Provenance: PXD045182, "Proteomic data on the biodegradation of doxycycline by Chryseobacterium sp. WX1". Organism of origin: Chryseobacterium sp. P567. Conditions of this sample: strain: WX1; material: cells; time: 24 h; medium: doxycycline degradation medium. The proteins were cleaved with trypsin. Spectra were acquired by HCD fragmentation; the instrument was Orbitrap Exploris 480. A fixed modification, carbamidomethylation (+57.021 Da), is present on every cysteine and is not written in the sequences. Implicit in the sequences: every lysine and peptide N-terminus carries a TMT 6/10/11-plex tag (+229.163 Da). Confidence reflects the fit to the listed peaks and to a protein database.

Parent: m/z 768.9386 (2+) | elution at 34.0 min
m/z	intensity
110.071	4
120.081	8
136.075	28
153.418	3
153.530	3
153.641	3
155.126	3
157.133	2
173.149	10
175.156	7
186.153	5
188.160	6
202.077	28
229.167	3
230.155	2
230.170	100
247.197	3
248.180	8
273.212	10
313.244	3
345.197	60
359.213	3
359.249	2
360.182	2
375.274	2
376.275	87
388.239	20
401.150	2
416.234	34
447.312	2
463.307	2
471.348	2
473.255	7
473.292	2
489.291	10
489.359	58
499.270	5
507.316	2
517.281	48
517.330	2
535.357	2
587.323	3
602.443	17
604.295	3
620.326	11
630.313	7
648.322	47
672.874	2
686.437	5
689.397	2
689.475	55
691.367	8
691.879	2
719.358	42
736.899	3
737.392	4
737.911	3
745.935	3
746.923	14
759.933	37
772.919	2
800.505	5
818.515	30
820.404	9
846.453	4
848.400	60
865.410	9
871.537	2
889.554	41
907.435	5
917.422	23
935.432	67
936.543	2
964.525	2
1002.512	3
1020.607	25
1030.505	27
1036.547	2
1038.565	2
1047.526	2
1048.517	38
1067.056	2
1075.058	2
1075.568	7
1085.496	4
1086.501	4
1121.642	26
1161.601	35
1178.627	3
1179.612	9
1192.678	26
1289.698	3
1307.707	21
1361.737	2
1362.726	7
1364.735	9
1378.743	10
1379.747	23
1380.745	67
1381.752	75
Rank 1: DATMAESILK (confident, 99%)
Modified residues: only the fixed ones
Mass error: -0.5 ppm
Explained intensity: 67%
Bonds covered: 9 of 9
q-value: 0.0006
Observed mass: 1535.863 Da
What each peak is: {"376.275": "y1", "489.359": "y2", "602.443": "y3", "689.475": "y4", "818.515": "y5", "889.554": "y6", "1121.642": "y8", "1192.678": "y9", "345.197": "b1", "416.234": "b2", "517.281": "b3", "648.322": "b4", "719.358": "b5", "848.400": "b6", "935.432": "b7", "1048.517": "b8", "1161.601": "b9", "359.249": "y1-NH3", "471.348": "y2-H2O", "800.505": "y5-H2O", "871.537": "y6-H2O", "499.270": "b3-H2O", "630.313": "b4-H2O", "917.422": "b7-H2O", "1030.505": "b8-H2O", "388.239": "a2", "489.291": "a3", "620.326": "a4", "691.367": "a5", "820.404": "a6", "907.435": "a7", "759.933": "p-H2O++", "230.170": "cleaved tag"}
Apparently also in the isolation window: EVEYDYGYMFAYSERPGTPAHK, charge 4, m/z 767.88; its peaks: b3 587.323, b5 865.410, y7 936.543, b7 1085.496